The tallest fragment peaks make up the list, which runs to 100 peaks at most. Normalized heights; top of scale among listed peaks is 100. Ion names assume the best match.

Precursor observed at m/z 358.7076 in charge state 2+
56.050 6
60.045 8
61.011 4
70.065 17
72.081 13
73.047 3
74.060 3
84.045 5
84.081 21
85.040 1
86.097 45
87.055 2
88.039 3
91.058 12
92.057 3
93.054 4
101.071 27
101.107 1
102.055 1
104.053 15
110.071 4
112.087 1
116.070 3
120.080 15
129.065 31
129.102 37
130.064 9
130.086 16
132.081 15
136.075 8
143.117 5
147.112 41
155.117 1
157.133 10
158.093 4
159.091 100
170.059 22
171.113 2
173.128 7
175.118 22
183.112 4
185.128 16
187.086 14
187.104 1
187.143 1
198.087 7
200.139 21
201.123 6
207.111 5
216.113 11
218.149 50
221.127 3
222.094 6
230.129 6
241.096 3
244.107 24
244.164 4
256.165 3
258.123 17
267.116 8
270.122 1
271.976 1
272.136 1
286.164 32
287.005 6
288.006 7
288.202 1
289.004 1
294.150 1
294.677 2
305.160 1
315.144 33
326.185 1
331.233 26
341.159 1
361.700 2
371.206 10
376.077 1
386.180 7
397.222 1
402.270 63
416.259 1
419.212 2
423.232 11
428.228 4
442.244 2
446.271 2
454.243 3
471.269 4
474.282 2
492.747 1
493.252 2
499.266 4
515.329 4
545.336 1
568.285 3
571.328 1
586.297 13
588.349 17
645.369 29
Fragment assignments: 147.112 y1 +K | 218.149 y2 +A | 331.233 y3 +L | 402.270 y4 +A | 588.349 y5 +W | 294.677 y5++ | 645.369 y6 +G | 129.065 b2 +AG | 315.144 b3 +W | 386.180 b4 +A | 499.266 b5 +L | 129.102 y1-H2O | 130.086 y1-NH3 | 200.139 y2-H2O | 201.123 y2-NH3 | 286.164 y5-NH3++ | 101.071 a2 | 471.269 a5 | 157.133 internal AL-CO | 185.128 internal AL | 216.113 internal GW-CO | 230.129 internal WA-CO | 244.107 internal GW | 256.165 internal ALA | 258.123 internal WA | 371.206 internal WAL | 428.228 internal GWAL | 442.244 internal WALA | 84.081 imm. K-NH3 | 86.097 imm. L/I | 101.107 imm. K | 159.091 imm. W
Candidates:
  AGWALAK (secure)
Modified residues: none
Elemental formula: C34H53N9O8
Theoretical neutral mass: 715.4017 Da
Matched intensity: 67%
Source protein: ATP8 (F8R4Y9)
Residues: 78-84
Taxon: Mytilus edulis
Observed mass: 715.401 Da

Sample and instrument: Source organism: Mytilus edulis. The digestion used trypsin. The mass spectrometer was Q Exactive.